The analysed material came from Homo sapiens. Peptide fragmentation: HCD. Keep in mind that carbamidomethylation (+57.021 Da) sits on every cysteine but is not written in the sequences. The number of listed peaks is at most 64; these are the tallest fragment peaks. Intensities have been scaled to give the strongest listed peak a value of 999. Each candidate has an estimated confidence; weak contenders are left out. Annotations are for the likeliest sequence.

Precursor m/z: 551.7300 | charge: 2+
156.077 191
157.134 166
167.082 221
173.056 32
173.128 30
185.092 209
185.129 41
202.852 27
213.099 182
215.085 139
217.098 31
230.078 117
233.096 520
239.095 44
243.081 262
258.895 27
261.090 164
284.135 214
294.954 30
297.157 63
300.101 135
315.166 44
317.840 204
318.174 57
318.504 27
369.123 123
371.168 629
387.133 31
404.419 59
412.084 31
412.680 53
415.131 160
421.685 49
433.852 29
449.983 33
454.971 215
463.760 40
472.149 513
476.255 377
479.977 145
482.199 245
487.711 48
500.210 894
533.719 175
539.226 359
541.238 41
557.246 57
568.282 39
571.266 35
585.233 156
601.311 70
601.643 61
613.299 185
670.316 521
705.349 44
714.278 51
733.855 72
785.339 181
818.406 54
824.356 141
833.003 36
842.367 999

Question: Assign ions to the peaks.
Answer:
- 156.077: y1 +H
- 213.099: y2 +G
- 284.135: y3 +A
- 371.168: y4 +S
- 500.210: y5 +Q[Deamidated]
- 613.299: y6 +L
- 670.316: y7 +G
- 785.339: y8 +D
- 842.367: y9 +G
- 421.685: y9^2
- 261.090: b2 +EM
- 482.199: y5-H2O
- 824.356: y9-H2O
- 412.680: y9-H2O^2
- 243.081: b2-H2O
- 300.101: b3-H2O
- 415.131: b4-H2O
- 472.149: b5-H2O
- 585.233: b6-H2O
- 714.278: b7-H2O
- 233.096: a2
- 173.056: int. GD
- 230.078: int. GDG

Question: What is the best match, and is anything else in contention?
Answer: EMGDGLQ[Deamidated]SAGH, probability 99%

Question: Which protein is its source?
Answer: Sorting nexin-4 (SNX4, O95219), residues 271 to 281.

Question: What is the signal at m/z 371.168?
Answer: The annotation at m/z 371.168 is y4, which stands for the last 4 residues (SAGH), charge 1+.

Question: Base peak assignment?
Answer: m/z 842.367: y9, the last 9 residues (GDGLQSAGH), charge 1+.